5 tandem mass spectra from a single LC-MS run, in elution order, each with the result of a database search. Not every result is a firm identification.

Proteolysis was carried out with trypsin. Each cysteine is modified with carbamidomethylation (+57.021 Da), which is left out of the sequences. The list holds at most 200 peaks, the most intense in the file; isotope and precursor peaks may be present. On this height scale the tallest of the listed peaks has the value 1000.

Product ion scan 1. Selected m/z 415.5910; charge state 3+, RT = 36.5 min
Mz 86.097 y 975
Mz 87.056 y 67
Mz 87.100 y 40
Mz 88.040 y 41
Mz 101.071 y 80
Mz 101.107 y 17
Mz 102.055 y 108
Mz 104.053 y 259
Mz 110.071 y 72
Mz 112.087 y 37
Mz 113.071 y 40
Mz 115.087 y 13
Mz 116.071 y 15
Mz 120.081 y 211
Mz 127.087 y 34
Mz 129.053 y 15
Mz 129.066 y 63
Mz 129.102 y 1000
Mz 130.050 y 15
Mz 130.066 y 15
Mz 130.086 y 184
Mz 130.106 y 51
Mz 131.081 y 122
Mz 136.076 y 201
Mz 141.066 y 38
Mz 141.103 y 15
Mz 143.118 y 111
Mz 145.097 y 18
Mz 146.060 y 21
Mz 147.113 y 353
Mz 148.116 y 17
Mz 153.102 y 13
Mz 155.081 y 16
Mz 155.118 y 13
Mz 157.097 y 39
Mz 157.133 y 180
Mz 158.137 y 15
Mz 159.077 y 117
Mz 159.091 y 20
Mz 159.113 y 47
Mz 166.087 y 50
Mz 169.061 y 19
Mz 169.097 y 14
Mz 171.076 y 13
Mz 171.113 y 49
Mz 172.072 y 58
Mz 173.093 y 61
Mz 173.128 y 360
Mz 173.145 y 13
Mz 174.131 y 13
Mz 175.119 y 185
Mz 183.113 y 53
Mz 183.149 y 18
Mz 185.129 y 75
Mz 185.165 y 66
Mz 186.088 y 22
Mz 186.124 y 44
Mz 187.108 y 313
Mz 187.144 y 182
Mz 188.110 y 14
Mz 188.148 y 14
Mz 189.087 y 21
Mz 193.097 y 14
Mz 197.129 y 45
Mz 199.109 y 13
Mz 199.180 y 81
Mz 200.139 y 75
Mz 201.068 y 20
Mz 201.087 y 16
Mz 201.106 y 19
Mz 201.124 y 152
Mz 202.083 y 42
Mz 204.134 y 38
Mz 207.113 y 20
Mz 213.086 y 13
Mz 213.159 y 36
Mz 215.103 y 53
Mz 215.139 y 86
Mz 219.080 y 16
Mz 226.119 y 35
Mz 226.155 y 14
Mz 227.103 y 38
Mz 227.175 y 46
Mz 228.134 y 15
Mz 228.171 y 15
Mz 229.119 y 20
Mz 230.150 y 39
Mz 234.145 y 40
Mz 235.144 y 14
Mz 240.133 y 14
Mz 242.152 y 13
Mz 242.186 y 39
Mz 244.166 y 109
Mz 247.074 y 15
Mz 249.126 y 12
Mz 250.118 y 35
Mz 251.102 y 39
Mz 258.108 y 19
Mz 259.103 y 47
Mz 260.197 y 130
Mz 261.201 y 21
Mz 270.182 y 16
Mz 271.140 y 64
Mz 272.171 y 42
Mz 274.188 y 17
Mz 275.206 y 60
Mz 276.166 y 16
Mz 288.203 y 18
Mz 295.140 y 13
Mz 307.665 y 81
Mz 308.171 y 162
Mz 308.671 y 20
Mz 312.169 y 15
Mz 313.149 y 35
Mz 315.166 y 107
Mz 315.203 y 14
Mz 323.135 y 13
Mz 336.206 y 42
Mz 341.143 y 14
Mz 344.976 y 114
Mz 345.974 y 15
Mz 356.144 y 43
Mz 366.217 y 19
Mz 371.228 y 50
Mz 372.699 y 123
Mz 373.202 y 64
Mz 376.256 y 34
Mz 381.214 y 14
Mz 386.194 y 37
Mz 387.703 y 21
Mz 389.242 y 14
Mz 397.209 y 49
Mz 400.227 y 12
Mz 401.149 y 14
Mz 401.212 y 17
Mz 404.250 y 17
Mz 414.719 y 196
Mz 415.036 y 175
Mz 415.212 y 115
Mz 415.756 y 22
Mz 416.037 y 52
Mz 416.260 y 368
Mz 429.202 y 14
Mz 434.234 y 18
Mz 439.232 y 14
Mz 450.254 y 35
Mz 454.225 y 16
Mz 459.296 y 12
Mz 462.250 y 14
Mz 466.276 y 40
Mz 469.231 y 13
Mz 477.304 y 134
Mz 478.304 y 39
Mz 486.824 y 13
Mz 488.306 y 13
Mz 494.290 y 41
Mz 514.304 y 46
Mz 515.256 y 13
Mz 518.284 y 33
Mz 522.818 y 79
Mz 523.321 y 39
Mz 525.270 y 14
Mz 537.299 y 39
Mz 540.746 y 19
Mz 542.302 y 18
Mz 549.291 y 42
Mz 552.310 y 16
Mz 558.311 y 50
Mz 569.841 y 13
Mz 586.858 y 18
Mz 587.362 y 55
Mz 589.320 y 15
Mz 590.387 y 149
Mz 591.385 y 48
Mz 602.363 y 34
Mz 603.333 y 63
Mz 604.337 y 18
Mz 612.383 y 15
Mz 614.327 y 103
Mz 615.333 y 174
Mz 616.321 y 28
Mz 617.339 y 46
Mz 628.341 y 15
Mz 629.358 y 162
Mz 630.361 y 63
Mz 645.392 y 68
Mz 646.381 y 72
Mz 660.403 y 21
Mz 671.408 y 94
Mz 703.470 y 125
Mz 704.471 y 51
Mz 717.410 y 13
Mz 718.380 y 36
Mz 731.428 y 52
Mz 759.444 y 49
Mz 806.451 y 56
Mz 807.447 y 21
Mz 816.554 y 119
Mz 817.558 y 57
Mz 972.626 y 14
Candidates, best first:
* AKLTVKDVELK isolated at M+1	80%
Labelled peaks: 147.113 [y1] | 260.197 [y2] | 389.242 [y3] | 488.306 [y4] | 603.333 [y5] | 731.428 [y6] | 366.217 [y6++] | 466.276 [y8++] | 522.818 [y9++] | 200.139 [b2] | 129.102 [y1-H2O] | 130.086 [y1-NH3] | 242.186 [y2-H2O] | 371.228 [y3-H2O] | 514.304 [y9-NH3++] | 183.113 [b2-NH3] | 86.097 [imm(L/I)] | 88.040 [imm(D)] | 101.107 [imm(K)] | 102.055 [imm(E)] | 87.100 [imm(L/I) isotope] | 148.116 [y1 isotope] | 261.201 [y2 isotope] | 523.321 [y9++ isotope] | 604.337 [y5 isotope]

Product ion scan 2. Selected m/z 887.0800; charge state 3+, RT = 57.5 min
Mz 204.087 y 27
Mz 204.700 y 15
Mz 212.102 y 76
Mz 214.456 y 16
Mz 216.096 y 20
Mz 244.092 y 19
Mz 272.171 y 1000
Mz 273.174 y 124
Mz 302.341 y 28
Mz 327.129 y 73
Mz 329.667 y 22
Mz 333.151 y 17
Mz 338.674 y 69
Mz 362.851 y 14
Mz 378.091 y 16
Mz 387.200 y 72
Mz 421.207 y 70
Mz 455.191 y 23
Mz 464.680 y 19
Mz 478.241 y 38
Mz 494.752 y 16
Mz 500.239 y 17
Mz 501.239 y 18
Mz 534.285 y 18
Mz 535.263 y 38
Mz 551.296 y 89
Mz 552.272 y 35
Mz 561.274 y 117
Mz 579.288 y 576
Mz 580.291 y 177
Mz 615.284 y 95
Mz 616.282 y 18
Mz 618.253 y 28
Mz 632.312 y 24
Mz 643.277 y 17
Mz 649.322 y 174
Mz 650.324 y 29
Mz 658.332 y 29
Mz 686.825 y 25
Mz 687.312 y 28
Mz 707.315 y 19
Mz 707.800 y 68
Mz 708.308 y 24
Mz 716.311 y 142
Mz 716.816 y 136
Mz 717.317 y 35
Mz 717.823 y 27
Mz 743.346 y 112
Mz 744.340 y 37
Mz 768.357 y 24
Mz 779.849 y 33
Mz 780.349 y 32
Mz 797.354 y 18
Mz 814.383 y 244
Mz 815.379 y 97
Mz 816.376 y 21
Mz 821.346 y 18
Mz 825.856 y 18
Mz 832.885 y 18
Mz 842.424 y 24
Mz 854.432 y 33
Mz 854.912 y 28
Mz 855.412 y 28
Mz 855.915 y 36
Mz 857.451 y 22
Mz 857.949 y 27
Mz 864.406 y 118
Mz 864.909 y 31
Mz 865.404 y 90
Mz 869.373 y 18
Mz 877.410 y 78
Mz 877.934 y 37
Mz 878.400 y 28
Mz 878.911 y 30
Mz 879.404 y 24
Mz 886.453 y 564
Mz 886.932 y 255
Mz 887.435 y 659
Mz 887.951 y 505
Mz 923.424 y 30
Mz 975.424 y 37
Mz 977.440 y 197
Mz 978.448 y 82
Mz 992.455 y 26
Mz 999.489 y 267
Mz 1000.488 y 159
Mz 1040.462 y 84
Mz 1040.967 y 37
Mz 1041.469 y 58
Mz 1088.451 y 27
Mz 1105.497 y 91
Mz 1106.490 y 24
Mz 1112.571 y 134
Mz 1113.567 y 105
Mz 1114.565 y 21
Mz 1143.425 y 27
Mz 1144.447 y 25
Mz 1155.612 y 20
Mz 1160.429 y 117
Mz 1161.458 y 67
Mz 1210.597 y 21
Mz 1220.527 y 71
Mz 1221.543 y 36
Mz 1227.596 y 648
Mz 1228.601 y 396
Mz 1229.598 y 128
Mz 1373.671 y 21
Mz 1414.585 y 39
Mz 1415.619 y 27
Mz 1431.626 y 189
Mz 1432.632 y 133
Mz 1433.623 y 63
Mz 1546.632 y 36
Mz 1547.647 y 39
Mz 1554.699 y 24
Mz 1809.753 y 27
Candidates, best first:
* RSYATPPPEIDPNDQYAQNNDPR isolated at M+1	99%
Share of listed intensity explained: 65%
Labelled peaks: 272.171 [y2] | 387.200 [y3] | 501.239 [y4] | 615.284 [y5] | 743.346 [y6] | 814.383 [y7] | 977.440 [y8] | 1105.497 [y9] | 1220.527 [y10] | 1431.626 [y12] | 716.311 [y12++] | 1546.632 [y13] | 1040.462 [y18++] | 478.241 [b4] | 579.288 [b5] | 338.674 [b6++] | 999.489 [b9] | 500.239 [b9++] | 1112.571 [b10] | 1227.596 [b11] | 797.354 [y7-NH3] | 1414.585 [y12-NH3] | 707.315 [y12-H2O++] | 707.800 [y12-NH3++] | 561.274 [b5-H2O] | 658.332 [b6-H2O] | 329.667 [b6-H2O++] | 768.357 [b14-H2O++] | 832.885 [b15-NH3++] | 551.296 [a5] | 212.102 [internal PN] | 216.096 [internal DQ-CO] | 244.092 [internal DQ] | 327.129 [internal DPN] | 421.207 [internal PPPE] | 455.191 [internal PNDQ] | 618.253 [internal PNDQY] | 649.322 [internal PPPEID] | 273.174 [y2 isotope] | 580.291 [b5 isotope] | 616.282 [y5 isotope] | 650.324 [internal PPPEID isotope] | 708.308 [y12-NH3++ isotope] | 716.816 [y12++ isotope] | 717.317 [y12++ 2nd isotope] | 717.823 [y12++ 3rd isotope] | 815.379 [y7 isotope] | 816.376 [y7 2nd isotope] | 978.448 [y8 isotope] | 1000.488 [b9 isotope] | 1040.967 [y18++ isotope] | 1041.469 [y18++ 2nd isotope] | 1113.567 [b10 isotope] | 1114.565 [b10 2nd isotope] | 1228.601 [b11 isotope] | 1229.598 [b11 2nd isotope] | 1432.632 [y12 isotope] | 1433.623 [y12 2nd isotope] | 1547.647 [y13 isotope]

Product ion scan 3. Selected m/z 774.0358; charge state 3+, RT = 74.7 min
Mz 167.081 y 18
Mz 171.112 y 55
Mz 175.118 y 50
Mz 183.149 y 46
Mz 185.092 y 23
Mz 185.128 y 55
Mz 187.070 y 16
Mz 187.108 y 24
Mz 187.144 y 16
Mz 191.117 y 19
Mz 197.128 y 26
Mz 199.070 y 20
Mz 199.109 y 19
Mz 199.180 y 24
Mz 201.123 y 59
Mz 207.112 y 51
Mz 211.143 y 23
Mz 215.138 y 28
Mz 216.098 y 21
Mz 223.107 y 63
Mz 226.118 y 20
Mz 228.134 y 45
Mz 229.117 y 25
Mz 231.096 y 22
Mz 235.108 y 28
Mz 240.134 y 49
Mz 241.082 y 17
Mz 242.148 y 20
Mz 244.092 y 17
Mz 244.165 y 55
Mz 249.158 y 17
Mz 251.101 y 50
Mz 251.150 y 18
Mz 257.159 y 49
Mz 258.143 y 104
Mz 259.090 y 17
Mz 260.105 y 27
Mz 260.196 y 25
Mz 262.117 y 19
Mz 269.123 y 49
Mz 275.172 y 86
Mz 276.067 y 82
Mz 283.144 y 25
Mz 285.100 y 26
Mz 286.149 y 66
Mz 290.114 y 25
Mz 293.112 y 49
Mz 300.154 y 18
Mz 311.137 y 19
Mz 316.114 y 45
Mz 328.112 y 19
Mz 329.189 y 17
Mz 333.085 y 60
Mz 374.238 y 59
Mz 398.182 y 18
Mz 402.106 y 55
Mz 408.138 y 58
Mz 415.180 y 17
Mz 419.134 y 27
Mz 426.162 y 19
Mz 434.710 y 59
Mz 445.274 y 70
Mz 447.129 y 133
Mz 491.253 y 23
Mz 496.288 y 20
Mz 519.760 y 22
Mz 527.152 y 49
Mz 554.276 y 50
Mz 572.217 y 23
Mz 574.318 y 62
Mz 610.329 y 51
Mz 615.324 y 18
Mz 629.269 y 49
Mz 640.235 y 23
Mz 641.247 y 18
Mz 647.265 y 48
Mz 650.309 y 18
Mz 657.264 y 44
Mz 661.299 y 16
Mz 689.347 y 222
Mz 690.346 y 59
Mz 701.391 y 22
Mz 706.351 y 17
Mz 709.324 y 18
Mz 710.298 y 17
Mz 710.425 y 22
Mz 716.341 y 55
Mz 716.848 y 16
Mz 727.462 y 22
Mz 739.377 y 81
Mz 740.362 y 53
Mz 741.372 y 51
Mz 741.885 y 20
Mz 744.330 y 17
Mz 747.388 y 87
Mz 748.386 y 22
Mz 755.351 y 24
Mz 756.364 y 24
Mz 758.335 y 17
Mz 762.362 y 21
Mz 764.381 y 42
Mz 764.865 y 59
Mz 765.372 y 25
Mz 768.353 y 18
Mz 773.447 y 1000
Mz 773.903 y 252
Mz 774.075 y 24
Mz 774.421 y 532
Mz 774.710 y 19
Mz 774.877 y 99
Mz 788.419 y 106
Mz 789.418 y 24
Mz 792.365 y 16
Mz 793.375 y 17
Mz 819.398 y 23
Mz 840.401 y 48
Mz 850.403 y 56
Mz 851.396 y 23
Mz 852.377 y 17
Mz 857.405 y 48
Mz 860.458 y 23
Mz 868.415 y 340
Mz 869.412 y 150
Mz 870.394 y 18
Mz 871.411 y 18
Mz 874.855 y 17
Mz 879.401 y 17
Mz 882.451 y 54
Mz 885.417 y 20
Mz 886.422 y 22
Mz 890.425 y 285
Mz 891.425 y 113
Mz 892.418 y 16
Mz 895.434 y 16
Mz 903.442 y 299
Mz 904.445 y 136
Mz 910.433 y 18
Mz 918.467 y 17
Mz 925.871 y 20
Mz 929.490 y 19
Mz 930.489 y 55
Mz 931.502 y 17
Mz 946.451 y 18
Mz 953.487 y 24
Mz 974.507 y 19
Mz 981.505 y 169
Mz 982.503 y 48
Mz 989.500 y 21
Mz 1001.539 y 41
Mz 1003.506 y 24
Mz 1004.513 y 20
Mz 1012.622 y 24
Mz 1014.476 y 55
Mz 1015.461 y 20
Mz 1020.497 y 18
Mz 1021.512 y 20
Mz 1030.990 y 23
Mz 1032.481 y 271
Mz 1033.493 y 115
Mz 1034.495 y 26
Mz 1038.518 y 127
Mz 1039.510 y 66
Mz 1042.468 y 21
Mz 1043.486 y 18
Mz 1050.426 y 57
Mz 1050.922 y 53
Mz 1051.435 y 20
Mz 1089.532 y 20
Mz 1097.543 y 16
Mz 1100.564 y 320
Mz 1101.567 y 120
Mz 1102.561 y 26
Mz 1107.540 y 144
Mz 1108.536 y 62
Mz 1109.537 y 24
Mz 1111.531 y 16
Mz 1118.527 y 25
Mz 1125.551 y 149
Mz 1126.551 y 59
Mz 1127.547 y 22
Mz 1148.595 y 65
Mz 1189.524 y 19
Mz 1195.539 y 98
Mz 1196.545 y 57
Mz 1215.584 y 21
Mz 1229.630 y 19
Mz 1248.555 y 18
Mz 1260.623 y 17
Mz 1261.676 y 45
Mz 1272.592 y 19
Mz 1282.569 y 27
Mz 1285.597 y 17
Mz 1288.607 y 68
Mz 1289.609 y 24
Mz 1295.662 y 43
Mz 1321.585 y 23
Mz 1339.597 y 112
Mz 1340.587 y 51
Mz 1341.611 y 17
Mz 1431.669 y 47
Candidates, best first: not identified

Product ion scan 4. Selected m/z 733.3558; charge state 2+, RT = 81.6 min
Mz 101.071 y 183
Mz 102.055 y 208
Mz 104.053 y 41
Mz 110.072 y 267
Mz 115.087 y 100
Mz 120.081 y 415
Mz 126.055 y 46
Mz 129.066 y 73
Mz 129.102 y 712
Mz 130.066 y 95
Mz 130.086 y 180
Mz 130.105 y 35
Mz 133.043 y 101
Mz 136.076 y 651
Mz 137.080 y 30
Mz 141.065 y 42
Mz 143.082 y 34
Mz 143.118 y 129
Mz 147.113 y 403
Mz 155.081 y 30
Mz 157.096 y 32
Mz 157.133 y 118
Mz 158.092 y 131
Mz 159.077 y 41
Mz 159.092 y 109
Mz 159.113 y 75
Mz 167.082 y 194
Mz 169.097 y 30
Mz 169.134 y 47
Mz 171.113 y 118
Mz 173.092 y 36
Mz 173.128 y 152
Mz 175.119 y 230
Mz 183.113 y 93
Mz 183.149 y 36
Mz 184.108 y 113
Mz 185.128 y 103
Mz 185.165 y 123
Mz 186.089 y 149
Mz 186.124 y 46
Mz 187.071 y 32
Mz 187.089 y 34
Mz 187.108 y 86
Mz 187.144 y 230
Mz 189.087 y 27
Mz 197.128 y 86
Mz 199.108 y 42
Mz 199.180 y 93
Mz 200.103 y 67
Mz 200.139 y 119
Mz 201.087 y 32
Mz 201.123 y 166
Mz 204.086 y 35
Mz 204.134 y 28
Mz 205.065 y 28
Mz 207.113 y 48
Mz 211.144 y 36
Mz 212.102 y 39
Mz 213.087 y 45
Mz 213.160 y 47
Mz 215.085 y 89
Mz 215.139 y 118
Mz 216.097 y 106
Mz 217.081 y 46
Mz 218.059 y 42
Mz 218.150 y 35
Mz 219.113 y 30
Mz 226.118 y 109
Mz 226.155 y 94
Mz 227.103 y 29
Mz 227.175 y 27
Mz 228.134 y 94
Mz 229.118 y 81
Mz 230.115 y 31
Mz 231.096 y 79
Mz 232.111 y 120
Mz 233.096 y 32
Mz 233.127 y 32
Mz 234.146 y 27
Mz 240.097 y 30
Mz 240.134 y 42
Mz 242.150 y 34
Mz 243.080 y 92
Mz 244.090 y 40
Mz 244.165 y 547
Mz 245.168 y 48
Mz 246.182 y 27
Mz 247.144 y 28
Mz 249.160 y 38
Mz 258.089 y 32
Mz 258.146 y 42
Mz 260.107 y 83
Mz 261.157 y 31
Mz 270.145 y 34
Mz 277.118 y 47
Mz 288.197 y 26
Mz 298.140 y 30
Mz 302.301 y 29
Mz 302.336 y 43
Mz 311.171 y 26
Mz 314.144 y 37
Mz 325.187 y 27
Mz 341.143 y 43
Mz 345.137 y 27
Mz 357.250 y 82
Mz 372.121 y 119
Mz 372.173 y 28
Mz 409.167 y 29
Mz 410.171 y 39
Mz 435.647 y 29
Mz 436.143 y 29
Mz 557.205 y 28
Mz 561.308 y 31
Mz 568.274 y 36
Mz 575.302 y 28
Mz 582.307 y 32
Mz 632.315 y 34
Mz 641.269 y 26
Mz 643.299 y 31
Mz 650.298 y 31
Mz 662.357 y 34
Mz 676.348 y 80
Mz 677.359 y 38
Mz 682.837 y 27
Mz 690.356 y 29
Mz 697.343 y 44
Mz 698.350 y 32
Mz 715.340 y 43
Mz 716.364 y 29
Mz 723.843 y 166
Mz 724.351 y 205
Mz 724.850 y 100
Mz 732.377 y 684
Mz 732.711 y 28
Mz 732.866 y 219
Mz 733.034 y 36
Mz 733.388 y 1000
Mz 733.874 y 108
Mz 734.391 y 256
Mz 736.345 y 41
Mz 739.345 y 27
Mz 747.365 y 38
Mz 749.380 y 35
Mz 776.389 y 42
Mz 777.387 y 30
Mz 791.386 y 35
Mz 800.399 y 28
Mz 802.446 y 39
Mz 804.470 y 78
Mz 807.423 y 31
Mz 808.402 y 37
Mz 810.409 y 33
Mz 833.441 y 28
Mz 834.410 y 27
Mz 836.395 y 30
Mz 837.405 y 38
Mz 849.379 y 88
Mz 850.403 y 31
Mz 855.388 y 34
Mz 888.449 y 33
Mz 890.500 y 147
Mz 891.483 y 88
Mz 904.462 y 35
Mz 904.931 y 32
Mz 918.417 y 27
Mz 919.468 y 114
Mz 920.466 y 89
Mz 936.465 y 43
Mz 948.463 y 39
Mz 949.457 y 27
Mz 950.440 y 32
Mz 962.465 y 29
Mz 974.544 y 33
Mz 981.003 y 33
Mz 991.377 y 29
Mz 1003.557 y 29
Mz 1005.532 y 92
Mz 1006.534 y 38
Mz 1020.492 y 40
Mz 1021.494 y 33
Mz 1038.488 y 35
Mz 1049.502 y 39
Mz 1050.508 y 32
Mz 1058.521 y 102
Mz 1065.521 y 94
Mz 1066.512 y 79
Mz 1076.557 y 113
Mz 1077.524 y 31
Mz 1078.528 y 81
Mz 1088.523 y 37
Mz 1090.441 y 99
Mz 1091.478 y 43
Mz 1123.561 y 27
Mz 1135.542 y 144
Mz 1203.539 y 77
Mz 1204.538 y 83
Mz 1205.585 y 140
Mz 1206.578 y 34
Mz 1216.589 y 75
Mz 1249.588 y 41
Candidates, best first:
* QMEADGTFEVLPK isolated at M+1	99%
Share of listed intensity explained: 27%
Labelled peaks: 147.113 [y1] | 244.165 [y2] | 357.250 [y3] | 890.500 [y8] | 1005.532 [y9] | 1076.557 [y10] | 260.107 [b2] | 129.102 [y1-H2O] | 130.086 [y1-NH3] | 226.155 [y2-H2O] | 243.080 [b2-NH3] | 372.121 [b3-NH3] | 557.205 [b5-H2O] | 991.377 [b9-H2O] | 1090.441 [b10-H2O] | 1203.539 [b11-H2O] | 1204.538 [b11-NH3] | 101.071 [a1] | 232.111 [a2] | 723.843 [p-H2O++] | 724.351 [p-NH3++] | 102.055 [imm(E)] | 104.053 [imm(M)] | 120.081 [imm(F)] | 130.105 [y1-H2O isotope] | 245.168 [y2 isotope] | 724.850 [p-NH3++ isotope] | 1006.534 [y9 isotope]

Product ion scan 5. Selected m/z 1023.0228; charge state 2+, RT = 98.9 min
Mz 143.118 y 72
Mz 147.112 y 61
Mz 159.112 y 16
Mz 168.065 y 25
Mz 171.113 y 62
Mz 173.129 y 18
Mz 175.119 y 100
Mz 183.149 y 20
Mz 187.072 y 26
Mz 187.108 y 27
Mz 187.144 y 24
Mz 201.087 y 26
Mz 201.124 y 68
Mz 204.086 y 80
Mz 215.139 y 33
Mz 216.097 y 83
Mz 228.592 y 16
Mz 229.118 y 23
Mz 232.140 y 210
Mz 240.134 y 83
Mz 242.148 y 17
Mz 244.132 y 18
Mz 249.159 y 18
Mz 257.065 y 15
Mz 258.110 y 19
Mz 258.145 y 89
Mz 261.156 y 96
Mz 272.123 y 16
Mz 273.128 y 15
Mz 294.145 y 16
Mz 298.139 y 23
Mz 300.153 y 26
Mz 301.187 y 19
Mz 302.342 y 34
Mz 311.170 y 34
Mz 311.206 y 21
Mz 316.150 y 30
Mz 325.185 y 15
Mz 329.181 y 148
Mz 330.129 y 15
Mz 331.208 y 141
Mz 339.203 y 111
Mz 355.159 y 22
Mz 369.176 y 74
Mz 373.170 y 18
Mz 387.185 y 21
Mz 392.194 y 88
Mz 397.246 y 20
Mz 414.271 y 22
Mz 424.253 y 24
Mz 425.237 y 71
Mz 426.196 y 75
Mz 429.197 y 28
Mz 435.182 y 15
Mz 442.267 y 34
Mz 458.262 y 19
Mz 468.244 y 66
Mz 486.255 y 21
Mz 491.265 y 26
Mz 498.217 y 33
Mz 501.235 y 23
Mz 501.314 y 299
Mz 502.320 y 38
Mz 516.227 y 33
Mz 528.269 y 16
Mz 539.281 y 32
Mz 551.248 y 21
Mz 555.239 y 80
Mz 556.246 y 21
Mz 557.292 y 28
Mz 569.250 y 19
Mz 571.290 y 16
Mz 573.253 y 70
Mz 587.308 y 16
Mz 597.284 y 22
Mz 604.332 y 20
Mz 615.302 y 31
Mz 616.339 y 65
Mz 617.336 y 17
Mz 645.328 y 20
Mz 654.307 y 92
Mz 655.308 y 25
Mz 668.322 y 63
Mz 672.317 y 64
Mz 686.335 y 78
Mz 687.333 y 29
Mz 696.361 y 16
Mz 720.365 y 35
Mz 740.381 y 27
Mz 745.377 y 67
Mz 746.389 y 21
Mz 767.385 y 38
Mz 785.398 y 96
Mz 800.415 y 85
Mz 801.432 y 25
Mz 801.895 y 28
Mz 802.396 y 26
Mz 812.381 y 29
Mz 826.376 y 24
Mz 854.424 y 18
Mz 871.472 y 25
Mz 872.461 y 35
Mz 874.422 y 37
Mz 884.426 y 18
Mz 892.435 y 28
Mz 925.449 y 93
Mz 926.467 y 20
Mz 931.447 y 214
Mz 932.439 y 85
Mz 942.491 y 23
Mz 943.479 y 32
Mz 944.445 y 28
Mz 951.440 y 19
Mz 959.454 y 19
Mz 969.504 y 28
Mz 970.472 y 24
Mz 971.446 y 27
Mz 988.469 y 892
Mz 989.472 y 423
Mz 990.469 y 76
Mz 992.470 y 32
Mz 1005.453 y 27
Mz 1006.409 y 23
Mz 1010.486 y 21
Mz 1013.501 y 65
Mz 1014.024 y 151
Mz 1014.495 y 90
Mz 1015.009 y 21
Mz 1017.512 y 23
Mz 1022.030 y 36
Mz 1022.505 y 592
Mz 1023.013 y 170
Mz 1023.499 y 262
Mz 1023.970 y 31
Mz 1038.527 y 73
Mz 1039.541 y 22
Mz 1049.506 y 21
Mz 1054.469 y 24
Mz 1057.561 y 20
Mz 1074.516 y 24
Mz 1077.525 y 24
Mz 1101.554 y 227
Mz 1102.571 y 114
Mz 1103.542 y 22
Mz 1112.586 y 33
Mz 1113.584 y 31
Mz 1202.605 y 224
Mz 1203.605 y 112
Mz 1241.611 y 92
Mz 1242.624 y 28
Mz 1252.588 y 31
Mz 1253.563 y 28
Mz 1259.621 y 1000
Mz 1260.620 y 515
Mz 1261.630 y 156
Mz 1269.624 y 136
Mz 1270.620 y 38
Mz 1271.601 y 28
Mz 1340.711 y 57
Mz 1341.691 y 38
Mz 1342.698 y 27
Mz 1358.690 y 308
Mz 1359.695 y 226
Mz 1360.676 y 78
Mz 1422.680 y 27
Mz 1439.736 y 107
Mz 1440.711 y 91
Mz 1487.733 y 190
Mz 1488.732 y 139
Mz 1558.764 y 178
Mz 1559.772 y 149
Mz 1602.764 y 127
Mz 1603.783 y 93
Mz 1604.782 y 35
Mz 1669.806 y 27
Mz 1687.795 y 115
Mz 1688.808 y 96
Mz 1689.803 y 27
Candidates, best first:
* GISVEAEVGTIGGEEDGIVGR isolated at M+1	90%
Share of listed intensity explained: 63%
Labelled peaks: 175.119 [y1] | 232.140 [y2] | 331.208 [y3] | 501.314 [y5] | 616.339 [y6] | 745.377 [y7] | 874.422 [y8] | 931.447 [y9] | 988.469 [y10] | 1101.554 [y11] | 1202.605 [y12] | 1259.621 [y13] | 1358.690 [y14] | 1487.733 [y15] | 1558.764 [y16] | 171.113 [b2] | 258.145 [b3] | 486.255 [b5] | 557.292 [b6] | 686.335 [b7] | 785.398 [b8] | 943.479 [b10] | 971.446 [y10-NH3] | 1241.611 [y13-H2O] | 1669.806 [y17-H2O] | 240.134 [b3-H2O] | 339.203 [b4-H2O] | 468.244 [b5-H2O] | 539.281 [b6-H2O] | 668.322 [b7-H2O] | 143.118 [a2] | 458.262 [a5] | 1013.501 [p-H2O++] | 1022.505 [p++] | 159.112 [internal SV-CO] | 173.129 [internal IS-CO] | 187.072 [internal GE] | 187.108 [internal SV] | 187.144 [internal TI-CO] | 201.087 [internal EA] | 201.124 [internal IS] | 215.139 [internal TI] | 229.118 [internal VE] | 298.139 [internal SVE-H2O] | 300.153 [internal VEA] | 316.150 [internal SVE] | 329.181 [internal GTIG] | 330.129 [internal EAE] | 387.185 [internal SVEA] | 429.197 [internal VEAE] | 502.320 [y5 isotope] | 687.333 [b7 isotope] | 989.472 [y10 isotope] | 990.469 [y10 2nd isotope] | 1023.013 [p++ isotope] | 1203.605 [y12 isotope] | 1242.624 [y13-H2O isotope] | 1260.620 [y13 isotope] | 1261.630 [y13 2nd isotope] | 1359.695 [y14 isotope] | 1488.732 [y15 isotope] | 1559.772 [y16 isotope]